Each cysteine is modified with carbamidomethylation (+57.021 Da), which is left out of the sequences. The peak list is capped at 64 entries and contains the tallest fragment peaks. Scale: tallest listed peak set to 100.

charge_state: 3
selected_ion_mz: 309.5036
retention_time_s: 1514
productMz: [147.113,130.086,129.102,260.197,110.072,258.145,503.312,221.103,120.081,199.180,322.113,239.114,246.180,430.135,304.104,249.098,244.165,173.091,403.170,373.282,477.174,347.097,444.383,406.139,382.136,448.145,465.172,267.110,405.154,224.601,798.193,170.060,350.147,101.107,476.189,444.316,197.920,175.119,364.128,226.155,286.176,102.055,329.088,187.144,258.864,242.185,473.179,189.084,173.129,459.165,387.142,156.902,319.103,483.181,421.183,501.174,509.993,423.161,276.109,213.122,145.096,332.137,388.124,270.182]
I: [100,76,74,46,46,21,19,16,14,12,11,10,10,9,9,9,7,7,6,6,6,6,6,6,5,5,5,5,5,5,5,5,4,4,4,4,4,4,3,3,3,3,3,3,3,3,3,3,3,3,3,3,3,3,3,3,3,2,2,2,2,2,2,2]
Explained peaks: y1 +K at 147.113, y2 +L at 260.197, y3 +L at 373.282, y3++ at 187.144, y4 +A at 444.316, b3 +DEH at 382.136, b4 +T at 483.181, y1-H2O at 129.102, y1-NH3 at 130.086, y2-H2O at 242.185, b3-H2O at 364.128, b4-H2O at 465.172, internal TA-CO at 145.096, internal TA at 173.091, internal HT-H2O at 221.103, internal HT at 239.114, internal EH-H2O at 249.098, internal EH at 267.110, internal TAL at 286.176, imm. K at 101.107, imm. E at 102.055, imm. H at 110.072
Putative peptide: DEHTALLK (confidence 98%)
PTMs: none | Calculated monoisotopic mass: 925.4869 Da | Error: +2.2 ppm | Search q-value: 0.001 | Measured neutral mass: 925.489 Da

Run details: Sample details: material: cell pellet. Digestion: trypsin. The data come from Q Exactive.